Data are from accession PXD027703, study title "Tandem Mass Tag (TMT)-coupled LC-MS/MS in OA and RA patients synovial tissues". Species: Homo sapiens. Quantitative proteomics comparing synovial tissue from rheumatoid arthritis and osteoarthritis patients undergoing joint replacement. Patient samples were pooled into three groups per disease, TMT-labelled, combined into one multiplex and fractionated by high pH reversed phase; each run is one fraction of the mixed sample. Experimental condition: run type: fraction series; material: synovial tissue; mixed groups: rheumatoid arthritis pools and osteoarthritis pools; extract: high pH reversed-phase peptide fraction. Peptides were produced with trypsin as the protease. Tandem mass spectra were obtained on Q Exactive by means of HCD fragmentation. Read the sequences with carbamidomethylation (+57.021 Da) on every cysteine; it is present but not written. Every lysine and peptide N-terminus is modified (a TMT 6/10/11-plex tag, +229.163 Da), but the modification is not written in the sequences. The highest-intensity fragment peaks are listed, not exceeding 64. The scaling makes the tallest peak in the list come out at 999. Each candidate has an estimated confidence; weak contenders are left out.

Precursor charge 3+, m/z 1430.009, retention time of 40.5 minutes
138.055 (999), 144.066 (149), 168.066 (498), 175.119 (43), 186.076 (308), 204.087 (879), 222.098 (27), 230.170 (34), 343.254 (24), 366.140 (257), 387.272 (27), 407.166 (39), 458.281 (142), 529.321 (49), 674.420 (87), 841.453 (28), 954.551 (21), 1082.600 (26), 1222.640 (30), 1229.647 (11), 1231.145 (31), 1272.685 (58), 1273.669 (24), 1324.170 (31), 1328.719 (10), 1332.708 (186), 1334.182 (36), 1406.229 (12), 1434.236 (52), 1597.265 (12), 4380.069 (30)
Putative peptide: LDAPTNLQFVNETDSTVLVR, glycosylated (about 1826 Da of glycan, composition uncertain), taking the precursor as the M+1 isotope peak - strong
Precursor neutral mass: 4287.005 Da
Matched peaks: oxonium HexNAc fragment 138.055, oxonium HexNAc 204.087, oxonium HexNAc-2H2O 168.066, oxonium HexNAc-H2O 186.076, oxonium HexHexNAc 366.140, Y1++ 1332.708, oxonium HexNAc fragment 144.066, b2 458.281, y6 674.420, Y2++ 1434.236, b3 529.321, y1 175.119, tag ion 230.170, Y0++ 1231.145, b6 841.453, y3 387.272, b8 1082.600, b1 343.254, b7 954.551, b10 1328.719